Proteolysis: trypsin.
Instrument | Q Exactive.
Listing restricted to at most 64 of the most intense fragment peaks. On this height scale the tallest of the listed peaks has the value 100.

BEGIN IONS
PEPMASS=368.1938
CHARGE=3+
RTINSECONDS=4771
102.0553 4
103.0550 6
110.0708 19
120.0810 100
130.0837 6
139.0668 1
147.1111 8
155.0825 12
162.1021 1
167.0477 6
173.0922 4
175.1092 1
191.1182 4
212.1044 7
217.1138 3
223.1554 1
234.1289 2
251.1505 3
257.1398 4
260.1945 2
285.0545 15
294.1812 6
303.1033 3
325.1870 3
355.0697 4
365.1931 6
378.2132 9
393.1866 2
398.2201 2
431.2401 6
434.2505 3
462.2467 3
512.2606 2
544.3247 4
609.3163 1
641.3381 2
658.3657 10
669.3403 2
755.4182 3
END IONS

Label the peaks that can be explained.
y1+: 147.1111
y2+: 294.1812
y3+: 431.2401
y4+: 544.3247
y5+: 658.3657
y6+: 755.4182
y6++: 378.2132
y1-NH3+: 130.0837
y5-NH3+: 641.3381
a1+: 102.0553
a2+: 173.0922
PN internal: 212.1044
LH-CO internal: 223.1554
LH internal: 251.1505
PNL internal: 325.1870
NLH internal: 365.1931
LHF internal: 398.2201
PNLH internal: 462.2467
NLHF internal: 512.2606
PNLHF internal: 609.3163
imm H: 110.0708
imm F: 120.0810

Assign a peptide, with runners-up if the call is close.
EAFPNLHFK
Conf.: 99%